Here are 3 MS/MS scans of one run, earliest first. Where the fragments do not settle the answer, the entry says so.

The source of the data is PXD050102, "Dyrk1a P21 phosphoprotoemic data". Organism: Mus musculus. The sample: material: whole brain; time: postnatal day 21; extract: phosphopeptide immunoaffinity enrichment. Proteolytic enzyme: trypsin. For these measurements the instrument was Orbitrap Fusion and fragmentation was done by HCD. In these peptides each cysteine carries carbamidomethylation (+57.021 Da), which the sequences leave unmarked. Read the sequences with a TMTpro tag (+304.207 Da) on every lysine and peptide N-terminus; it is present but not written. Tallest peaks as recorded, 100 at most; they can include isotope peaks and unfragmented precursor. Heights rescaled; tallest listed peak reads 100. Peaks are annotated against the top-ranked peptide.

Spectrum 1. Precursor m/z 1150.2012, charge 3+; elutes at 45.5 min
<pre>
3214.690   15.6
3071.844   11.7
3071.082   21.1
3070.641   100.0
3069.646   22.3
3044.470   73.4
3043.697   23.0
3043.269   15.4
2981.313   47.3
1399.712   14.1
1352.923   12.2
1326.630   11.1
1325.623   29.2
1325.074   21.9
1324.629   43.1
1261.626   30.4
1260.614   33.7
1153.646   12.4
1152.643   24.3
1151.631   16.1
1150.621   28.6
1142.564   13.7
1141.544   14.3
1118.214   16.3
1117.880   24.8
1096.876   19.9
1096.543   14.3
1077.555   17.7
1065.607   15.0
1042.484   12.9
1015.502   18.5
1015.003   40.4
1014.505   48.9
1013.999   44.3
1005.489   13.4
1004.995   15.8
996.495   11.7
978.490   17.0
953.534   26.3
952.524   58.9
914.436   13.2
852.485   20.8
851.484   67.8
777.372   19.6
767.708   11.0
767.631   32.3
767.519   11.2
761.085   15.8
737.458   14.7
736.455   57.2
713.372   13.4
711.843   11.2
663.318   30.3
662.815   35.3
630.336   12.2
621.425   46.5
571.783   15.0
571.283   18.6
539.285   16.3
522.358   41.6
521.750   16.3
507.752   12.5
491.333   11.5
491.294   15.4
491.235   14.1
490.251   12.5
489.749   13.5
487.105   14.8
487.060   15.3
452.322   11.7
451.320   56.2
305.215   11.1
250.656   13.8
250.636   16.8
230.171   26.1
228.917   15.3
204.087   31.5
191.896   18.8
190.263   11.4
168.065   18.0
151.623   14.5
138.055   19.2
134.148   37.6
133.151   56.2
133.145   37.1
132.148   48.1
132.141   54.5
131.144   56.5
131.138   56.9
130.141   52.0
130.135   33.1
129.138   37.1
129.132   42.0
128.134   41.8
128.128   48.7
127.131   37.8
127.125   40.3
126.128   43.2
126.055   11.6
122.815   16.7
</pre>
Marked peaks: {"451.320": "y(1) +K", "522.358": "y(2) +A", "621.425": "y(3) +V", "736.455": "y(4) +D", "851.484": "y(5) +N[+0.9840]", "952.524": "y(6) +T", "1065.607": "y(7) +L", "1152.643": "y(8) +S", "1399.712": "y(10) +SC", "1013.999": "y(17)^2", "630.336": "b(3) +GMH", "777.372": "b(4) +M[+15.9949]", "914.436": "b(5) +H", "1042.484": "b(6) +Q", "521.750": "b(6)^2", "1141.544": "b(7) +V", "571.283": "b(7)^2", "1004.995": "y(17)-H2O^2", "713.372": "b(4)-CH4SO", "978.490": "b(6)-CH4SO", "1077.555": "b(7)-CH4SO", "1324.629": "b(10)-H3PO4", "662.815": "b(10)-H3PO4^2", "305.215": "cleaved tag", "126.128": "reporter", "127.125": "reporter", "127.131": "reporter", "128.128": "reporter", "128.134": "reporter", "129.132": "reporter", "129.138": "reporter", "130.135": "reporter", "130.141": "reporter", "131.138": "reporter", "131.144": "reporter", "132.141": "reporter", "132.148": "reporter", "133.145": "reporter", "133.151": "reporter", "134.148": "reporter", "452.322": "y(1) 13C", "571.783": "b(7)^2 13C", "663.318": "b(10)-H3PO4^2 13C", "737.458": "y(4) 13C", "852.485": "y(5) 13C", "953.534": "y(6) 13C", "1005.489": "y(17)-H2O^2 13C", "1014.505": "y(17)^2 13C", "1015.003": "y(17)^2 13C2", "1015.502": "y(17)^2 13C3", "1153.646": "y(8) 13C", "1325.623": "b(10)-H3PO4 13C", "1326.630": "b(10)-H3PO4 13C2"}
Top candidate: GMHM[+15.9949]HQVGGS[+79.9663]PPASSTSSCSLTN[+0.9840]DVAK, 90%
Precursor error: +1.8 ppm
Share of listed intensity explained: 63%

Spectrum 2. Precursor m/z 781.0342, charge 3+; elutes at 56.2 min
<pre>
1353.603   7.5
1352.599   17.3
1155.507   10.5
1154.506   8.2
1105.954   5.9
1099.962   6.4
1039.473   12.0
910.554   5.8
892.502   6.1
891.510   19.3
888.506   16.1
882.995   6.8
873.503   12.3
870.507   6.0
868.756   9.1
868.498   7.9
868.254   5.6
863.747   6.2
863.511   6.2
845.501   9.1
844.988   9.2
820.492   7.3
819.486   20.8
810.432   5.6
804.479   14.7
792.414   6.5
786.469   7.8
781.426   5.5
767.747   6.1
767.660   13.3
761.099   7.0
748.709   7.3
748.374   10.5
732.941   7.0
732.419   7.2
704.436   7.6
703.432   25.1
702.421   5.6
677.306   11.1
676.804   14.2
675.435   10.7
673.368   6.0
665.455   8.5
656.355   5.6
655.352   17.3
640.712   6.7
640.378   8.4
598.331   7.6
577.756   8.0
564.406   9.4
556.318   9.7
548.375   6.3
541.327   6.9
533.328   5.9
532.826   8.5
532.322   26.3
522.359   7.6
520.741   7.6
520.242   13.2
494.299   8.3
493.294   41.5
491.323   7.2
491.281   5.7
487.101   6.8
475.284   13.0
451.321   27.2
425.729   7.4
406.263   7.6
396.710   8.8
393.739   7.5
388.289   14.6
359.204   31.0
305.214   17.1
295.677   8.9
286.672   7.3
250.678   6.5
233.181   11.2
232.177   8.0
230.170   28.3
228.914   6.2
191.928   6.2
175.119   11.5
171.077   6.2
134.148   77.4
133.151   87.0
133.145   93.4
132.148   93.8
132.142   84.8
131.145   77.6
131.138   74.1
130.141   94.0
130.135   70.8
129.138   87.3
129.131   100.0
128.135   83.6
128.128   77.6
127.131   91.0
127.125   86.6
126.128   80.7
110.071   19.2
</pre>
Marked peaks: {"175.119": "y(1) +R", "359.204": "y(3) +PS", "406.263": "b(1) +T", "493.294": "b(2) +S", "703.432": "b(4) +PL", "804.479": "b(5) +T", "891.510": "b(6) +S", "598.331": "y(6)-H3PO4", "655.352": "y(7)-H3PO4", "792.414": "y(8)-H3PO4", "396.710": "y(8)-H3PO4^2", "1039.473": "y(10)-H3PO4", "520.242": "y(10)-H3PO4^2", "475.284": "b(2)-H2O", "786.469": "b(5)-H2O", "873.503": "b(6)-H2O", "675.435": "a(4)", "863.511": "a(6)", "110.071": "immonium H", "305.214": "cleaved tag", "126.128": "reporter", "127.125": "reporter", "127.131": "reporter", "128.128": "reporter", "128.135": "reporter", "129.131": "reporter", "129.138": "reporter", "130.135": "reporter", "130.141": "reporter", "131.138": "reporter", "131.145": "reporter", "132.142": "reporter", "132.148": "reporter", "133.145": "reporter", "133.151": "reporter", "134.148": "reporter", "494.299": "b(2) 13C", "520.741": "y(10)-H3PO4^2 13C", "656.355": "y(7)-H3PO4 13C", "704.436": "b(4) 13C"}
Top candidate: TSPLTSPTNCSHGGLS[+79.9663]PSR with an M+1 precursor, 75%; TSPLTSPTN[+0.9840]CS[+79.9663]HGGLSPSR, 20%

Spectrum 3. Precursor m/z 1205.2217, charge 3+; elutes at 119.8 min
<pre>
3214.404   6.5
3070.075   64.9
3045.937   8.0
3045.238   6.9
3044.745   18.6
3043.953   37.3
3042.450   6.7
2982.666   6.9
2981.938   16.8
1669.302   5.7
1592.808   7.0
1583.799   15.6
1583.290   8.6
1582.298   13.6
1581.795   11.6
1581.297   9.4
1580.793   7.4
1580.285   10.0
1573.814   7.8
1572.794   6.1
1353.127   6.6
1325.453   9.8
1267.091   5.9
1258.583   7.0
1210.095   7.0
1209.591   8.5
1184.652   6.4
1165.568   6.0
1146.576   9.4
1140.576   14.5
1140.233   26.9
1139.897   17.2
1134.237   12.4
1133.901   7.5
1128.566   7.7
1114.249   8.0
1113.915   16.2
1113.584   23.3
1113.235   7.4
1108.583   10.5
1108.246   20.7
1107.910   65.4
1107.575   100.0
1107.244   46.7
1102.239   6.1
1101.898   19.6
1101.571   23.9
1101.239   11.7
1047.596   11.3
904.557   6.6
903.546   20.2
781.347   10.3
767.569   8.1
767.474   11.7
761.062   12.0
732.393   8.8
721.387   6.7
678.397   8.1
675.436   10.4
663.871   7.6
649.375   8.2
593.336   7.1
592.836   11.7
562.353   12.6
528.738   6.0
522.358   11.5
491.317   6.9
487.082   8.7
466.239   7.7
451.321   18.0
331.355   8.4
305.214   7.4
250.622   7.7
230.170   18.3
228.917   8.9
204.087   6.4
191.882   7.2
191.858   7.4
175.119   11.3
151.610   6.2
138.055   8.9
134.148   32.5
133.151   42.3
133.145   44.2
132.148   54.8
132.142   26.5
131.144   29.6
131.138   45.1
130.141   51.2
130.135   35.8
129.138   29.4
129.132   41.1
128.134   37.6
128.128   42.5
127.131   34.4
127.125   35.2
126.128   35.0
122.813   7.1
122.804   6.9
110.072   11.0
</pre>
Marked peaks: {"175.119": "y(1) +R", "466.239": "y(4) +GSF", "781.347": "y(7) +GEE", "663.871": "y(9)^2 +LK", "721.387": "y(10)^2 +D", "562.353": "b(3) +GSI", "675.436": "b(4) +I", "903.546": "b(6) +LD", "1047.596": "b(8) +SG", "1184.652": "b(9) +H", "592.836": "b(9)^2", "649.375": "b(10)^2 +L", "110.072": "immonium H", "305.214": "cleaved tag", "126.128": "reporter", "127.125": "reporter", "127.131": "reporter", "128.128": "reporter", "128.134": "reporter", "129.132": "reporter", "129.138": "reporter", "130.135": "reporter", "130.141": "reporter", "131.138": "reporter", "131.144": "reporter", "132.142": "reporter", "132.148": "reporter", "133.145": "reporter", "133.151": "reporter", "134.148": "reporter", "593.336": "b(9)^2 13C", "904.557": "b(6) 13C"}
Top candidate: GSIILDSGHLST[+79.9663]ASS[+79.9663]S[+79.9663]DDLKGEEGSFR, 35%; GSIILDSGHLST[+79.9663]AS[+79.9663]SS[+79.9663]DDLKGEEGSFR, 25%; GSIILDSGHLST[+79.9663]AS[+79.9663]S[+79.9663]SDDLKGEEGSFR, 25%; none of these, 15%
The peaks do not settle the modification site.